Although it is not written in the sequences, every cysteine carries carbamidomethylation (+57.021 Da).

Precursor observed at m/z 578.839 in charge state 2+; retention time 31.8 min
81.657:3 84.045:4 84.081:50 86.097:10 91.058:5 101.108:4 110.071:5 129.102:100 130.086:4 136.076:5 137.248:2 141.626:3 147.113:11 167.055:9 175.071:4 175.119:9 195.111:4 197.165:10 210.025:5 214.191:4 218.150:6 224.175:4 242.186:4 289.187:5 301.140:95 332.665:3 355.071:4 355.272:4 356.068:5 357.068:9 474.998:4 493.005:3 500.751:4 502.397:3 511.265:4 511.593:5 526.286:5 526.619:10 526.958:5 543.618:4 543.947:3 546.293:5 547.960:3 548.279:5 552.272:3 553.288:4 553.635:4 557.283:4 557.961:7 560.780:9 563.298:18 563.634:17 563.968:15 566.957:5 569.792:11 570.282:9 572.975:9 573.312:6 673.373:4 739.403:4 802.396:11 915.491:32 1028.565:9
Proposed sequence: KILEQQQAAK, high, 99%
Modified residues: none; Elemental formula: C50H89N15O16; Share of listed intensity explained: 39%; Backbone bonds with an ion: 6 of 9; Stretches of unproven order: E4-Q7
Peak labels: y1-H2O+ (129.102); imm(K-NH3) (84.081); y8+ (915.491); y1+ (147.113); imm(L/I) (86.097); y9+ (1028.565); y2+ (218.150); y3+ (289.187); y1-NH3+ (130.086); a2+ (214.191); a1+ (101.108); b2-H2O+ (224.175); b2+ (242.186); imm(E-H2O) (84.045); b3+ (355.272)

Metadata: Organisms in this study: Homo sapiens and Mus musculus. The proteins were cleaved with trypsin. Acquisition instrument: Q Exactive.